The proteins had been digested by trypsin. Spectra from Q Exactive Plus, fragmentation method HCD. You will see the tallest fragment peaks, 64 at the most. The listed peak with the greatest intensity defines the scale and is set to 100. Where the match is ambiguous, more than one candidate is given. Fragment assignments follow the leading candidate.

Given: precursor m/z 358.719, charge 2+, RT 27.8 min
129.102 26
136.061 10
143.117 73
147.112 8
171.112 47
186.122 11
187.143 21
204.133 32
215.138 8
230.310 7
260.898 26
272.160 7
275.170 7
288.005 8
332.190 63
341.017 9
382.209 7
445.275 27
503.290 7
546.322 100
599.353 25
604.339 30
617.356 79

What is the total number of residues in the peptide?
It contains 8 residues.

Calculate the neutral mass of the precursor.
First m/z − 1.00728, then × 2: 715.423 Da.

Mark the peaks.
y(6): 546.322
y(7): 617.356
a(2): 143.117
y(4): 332.190
b(2): 171.112
y(2): 204.133
y(5): 445.275
y(1)-H2O: 129.102
y(7)-H2O: 599.353
int TL-CO: 187.143
y(2)-H2O: 186.122
y(1): 147.112
int TL: 215.138
b(3): 272.160
y(3): 275.170

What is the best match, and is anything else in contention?
VATLGAGK, 0.99

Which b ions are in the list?
b2 and b3.

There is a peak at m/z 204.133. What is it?
The m/z 204.133 peak is y(2), meaning the last 2 residues (GK), charge 1+.

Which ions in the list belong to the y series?
y1, y2, y3, y4, y5, y6 and y7.